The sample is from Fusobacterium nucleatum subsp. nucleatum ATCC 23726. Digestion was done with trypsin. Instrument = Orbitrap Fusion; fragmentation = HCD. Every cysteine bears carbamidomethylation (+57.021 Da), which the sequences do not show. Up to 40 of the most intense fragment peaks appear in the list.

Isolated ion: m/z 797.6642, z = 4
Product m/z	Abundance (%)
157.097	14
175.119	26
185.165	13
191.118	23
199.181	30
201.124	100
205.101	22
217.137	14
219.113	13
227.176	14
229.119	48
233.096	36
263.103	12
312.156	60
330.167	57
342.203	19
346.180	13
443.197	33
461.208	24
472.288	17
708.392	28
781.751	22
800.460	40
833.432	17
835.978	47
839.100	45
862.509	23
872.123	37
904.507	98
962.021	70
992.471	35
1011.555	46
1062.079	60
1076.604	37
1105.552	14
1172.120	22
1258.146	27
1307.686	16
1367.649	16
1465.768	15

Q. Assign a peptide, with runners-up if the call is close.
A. DITMIVGN(deam)GYTVDHAAITLEELRESAVLR - highly likely, 95%

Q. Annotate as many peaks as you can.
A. 201.124 = a2; 904.507 = y16²⁺; 962.021 = y17²⁺; 1062.079 = y19²⁺; 312.156 = b3-H2O; 330.167 = b3; 229.119 = b2; 835.978 = y15²⁺; 1011.555 = y18²⁺; 839.100 = y23³⁺; 800.460 = y14²⁺; 872.123 = y24³⁺; 233.096 = int TM; 443.197 = b4-H2O; 708.392 = y12²⁺; 1258.146 = y23²⁺; 175.119 = y1; 461.208 = b4; 1172.120 = y21²⁺; 781.751 = y21³⁺; 205.101 = int TM-CO; 472.288 = y8²⁺; 1307.686 = y24²⁺; 157.097 = int VG; 346.180 = int ITM

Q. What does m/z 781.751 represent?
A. m/z 781.751 represents y21³⁺, namely the last 21 residues (GYTVDHAAITLEELRESAVLR), charge 3+.

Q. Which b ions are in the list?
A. b2, b3 and b4.

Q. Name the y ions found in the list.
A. y1, y8, y12, y14, y15, y16, y17, y18, y19, y21, y23 and y24.

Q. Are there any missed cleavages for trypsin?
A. 1 missed: after R23.